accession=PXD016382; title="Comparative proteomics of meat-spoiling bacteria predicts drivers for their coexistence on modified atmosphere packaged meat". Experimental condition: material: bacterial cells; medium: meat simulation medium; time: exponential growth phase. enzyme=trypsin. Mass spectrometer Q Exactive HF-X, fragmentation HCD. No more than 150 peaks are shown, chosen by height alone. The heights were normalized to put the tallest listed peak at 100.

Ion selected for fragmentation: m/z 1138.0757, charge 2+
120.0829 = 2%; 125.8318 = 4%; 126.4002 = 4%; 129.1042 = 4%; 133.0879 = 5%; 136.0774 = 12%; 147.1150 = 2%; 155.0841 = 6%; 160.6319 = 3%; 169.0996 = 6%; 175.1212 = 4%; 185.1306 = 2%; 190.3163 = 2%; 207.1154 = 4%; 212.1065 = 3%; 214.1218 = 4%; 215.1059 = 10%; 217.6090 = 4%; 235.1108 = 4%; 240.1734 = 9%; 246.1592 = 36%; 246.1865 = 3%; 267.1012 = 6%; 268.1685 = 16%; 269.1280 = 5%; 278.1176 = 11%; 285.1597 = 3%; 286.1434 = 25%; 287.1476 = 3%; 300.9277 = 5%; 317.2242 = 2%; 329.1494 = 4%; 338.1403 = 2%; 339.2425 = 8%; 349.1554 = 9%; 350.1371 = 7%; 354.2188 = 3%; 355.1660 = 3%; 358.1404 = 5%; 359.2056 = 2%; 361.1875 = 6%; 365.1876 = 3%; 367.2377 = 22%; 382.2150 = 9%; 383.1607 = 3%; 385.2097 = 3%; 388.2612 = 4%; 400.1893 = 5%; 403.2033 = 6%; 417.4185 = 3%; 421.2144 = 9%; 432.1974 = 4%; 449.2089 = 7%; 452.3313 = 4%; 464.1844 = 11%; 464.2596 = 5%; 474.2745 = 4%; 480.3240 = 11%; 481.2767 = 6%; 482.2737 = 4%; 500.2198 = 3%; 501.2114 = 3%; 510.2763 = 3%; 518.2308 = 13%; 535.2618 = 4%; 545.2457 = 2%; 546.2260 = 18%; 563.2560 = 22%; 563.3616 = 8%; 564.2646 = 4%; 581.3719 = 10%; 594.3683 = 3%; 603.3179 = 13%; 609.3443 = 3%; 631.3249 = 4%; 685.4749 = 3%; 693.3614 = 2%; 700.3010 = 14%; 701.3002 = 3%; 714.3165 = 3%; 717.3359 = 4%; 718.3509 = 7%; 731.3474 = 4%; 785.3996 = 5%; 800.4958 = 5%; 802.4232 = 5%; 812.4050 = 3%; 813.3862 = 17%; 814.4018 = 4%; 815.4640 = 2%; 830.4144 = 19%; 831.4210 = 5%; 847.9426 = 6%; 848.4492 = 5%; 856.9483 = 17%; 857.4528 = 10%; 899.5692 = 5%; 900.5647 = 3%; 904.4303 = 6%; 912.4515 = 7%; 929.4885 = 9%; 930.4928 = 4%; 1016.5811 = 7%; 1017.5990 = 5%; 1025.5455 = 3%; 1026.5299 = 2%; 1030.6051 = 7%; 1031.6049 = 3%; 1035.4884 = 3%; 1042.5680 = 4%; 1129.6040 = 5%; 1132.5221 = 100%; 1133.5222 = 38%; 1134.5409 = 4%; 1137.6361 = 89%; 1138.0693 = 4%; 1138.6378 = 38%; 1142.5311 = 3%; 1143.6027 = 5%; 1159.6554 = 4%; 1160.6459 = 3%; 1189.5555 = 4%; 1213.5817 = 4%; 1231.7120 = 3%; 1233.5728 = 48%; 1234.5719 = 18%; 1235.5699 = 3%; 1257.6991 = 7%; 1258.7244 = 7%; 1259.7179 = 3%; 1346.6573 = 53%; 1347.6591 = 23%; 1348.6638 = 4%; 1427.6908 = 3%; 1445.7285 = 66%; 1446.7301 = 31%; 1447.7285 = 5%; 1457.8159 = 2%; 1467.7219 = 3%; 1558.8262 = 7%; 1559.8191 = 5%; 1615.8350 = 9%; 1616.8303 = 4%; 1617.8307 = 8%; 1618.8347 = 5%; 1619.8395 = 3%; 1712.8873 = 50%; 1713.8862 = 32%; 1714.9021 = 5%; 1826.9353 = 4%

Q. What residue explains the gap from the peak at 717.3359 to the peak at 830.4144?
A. The difference is 113.0785, which corresponds to leucine or isoleucine (L/I), residue mass 113.0841.

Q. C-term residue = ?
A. R (arginine).

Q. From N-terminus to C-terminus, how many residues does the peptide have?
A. The peptide has 20 residues.

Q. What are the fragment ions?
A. 136.0774 immonium Y | 155.0841 int PG | 175.1212 y1 | 207.1154 int AY-28 | 212.1065 int NP | 215.1059 b2 | 235.1108 int AY | 246.1592 y2 | 268.1685 int PGI | 269.1280 int NPG | 278.1176 int YN | 286.1434 b3 | 287.1476 b3 M+1 | 349.1554 int AYN | 350.1371 int N[Deamidated]AY | 361.1875 y3 | 367.2377 int PGIV | 382.2150 int NPGI | 421.2144 a4 | 449.2089 b4 | 464.1844 int N[Deamidated]AYN | 474.2745 y4 | 480.3240 int PGIVL | 535.2618 a5 | 545.2457 b5-18 | 546.2260 b5-17 | 563.2560 b5 | 564.2646 b5 M+1 | 581.3719 int PGIVLT | 603.3179 y5 | 700.3010 b7-17 | 701.3002 b7-17 M+1 | 717.3359 b7 | 718.3509 y6 | 802.4232 a8 | 812.4050 b8-18 | 813.3862 b8-17 | 830.4144 b8 | 831.4210 b8 M+1 | 847.9426 y15-18^2 | 848.4492 y15-18^2 M+1 | 856.9483 y15^2 | 857.4528 y15^2 M+1 | 904.4303 y7 | 912.4515 b9-17 | 929.4885 b9 | 930.4928 b9 M+1 | 1025.5455 b10-17 | 1042.5680 b10 | 1132.5221 y9 | 1133.5222 y9 M+1 | 1138.0693 precursor^2 | 1233.5728 y10 | 1234.5719 y10 M+1 | 1235.5699 y10 M+2 | 1346.6573 y11 | 1347.6591 y11 M+1 | 1348.6638 y11 M+2 | 1445.7285 y12 | 1446.7301 y12 M+1 | 1447.7285 y12 M+2 | 1558.8262 y13 | 1559.8191 y13 M+1 | 1615.8350 y14 | 1616.8303 y14 M+1 | 1617.8307 y14 M+2 | 1618.8347 y14 M+3 | 1712.8873 y15 | 1713.8862 y15 M+1 | 1714.9021 y15 M+2 | 1826.9353 y16

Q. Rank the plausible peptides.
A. {"VN[Deamidated]AYNPGIVLTPMWDEIDAR": 0.98}